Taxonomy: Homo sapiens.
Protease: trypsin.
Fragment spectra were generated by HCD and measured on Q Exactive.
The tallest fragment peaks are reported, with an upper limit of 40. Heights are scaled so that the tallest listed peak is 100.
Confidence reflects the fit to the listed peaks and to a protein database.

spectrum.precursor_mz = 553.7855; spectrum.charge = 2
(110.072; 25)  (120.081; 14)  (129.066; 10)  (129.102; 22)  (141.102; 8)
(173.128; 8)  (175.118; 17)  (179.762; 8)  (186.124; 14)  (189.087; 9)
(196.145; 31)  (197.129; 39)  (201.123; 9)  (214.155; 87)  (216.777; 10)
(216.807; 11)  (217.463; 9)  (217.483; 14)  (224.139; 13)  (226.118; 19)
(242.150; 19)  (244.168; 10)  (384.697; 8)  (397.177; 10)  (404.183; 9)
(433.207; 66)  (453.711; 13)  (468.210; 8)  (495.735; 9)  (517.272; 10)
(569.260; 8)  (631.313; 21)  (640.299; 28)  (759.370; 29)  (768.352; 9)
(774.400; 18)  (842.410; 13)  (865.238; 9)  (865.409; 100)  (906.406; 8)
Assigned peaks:
mz,ion
865.409,y8
214.155,a2
433.207,y8++
640.299,y6
129.102,y1-H2O
226.118,internal-PQ
242.150,b2
224.139,b2-H2O
397.177,y3
768.352,y7
569.260,y5
468.210,y4
Suggested sequence: QIPQATASM[Dioxidation]K
Estimated confidence: 90%
Calculated mass: 1105.5438 Da
Cleavages seen: 6 of 9
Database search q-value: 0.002
Protein match: D-3-phosphoglycerate dehydrogenase (PHGDH, O43175)
Position in protein: 120-129
Taxon: Homo sapiens
Precursor neutral mass: 1105.556 Da